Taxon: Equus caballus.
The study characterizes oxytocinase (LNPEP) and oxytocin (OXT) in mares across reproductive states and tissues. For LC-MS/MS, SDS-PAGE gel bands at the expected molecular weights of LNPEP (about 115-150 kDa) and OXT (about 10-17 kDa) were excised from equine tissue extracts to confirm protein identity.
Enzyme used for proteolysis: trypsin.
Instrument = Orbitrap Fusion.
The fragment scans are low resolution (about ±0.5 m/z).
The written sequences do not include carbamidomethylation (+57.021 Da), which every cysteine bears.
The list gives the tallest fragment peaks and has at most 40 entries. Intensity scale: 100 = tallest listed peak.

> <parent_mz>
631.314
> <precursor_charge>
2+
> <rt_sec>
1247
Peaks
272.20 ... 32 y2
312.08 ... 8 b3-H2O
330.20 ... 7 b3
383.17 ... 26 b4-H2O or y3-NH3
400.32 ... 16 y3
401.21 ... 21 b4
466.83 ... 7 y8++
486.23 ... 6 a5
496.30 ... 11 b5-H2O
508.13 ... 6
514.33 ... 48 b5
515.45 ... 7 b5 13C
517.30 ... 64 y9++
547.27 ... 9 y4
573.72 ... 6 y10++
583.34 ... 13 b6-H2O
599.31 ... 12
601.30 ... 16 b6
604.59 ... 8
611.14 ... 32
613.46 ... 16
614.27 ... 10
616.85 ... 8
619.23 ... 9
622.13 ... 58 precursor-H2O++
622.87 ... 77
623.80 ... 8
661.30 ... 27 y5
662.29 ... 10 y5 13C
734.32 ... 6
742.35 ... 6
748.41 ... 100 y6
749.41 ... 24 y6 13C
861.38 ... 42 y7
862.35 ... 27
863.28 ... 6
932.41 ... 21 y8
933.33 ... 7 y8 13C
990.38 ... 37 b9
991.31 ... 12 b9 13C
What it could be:
  DLTALSNM[+15.9949]QPR - very strong
Modified residues: oxidation on M8
Theoretical neutral mass: 1260.6132 Da
Matched intensity: 73%
Bonds covered: 9 of 10
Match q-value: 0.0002
Precursor neutral mass: 1260.613 Da
Stretches of unproven order: P10-R11